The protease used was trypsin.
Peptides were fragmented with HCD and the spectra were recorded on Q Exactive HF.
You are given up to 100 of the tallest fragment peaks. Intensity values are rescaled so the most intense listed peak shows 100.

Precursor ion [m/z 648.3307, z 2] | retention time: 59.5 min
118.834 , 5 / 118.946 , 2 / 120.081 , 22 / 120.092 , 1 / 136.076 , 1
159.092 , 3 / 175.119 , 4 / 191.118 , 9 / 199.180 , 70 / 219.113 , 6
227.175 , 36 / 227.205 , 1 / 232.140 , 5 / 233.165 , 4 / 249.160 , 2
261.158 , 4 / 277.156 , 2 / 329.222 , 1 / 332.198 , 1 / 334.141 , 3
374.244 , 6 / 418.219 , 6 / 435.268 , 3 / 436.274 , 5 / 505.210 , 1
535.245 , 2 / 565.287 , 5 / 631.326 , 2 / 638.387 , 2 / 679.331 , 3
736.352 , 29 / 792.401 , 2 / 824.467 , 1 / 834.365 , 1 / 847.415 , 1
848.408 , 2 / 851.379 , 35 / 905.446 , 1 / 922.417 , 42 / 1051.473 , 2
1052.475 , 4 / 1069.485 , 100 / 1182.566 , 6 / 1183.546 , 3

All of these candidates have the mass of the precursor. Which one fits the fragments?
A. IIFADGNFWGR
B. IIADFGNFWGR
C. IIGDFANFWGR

The answer is A. Match counts for b and y ions: 13 for A, 10 for B and 9 for C.

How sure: 99%
Ions assigned:
ion	m/z
imm(F)	120.081
imm(W)	159.092
y1	175.119
internal FA-CO	191.118
a2	199.180
internal FA	219.113
b2	227.175
y2	232.140
internal IF-CO	233.165
internal IF	261.158
internal IFA	332.198
internal FAD	334.141
b3	374.244
y3	418.219
y9^2+	535.245
y4	565.287
y5	679.331
y6	736.352
y7	851.379
y8	922.417
y9-H2O	1051.473
y9	1069.485
y10	1182.566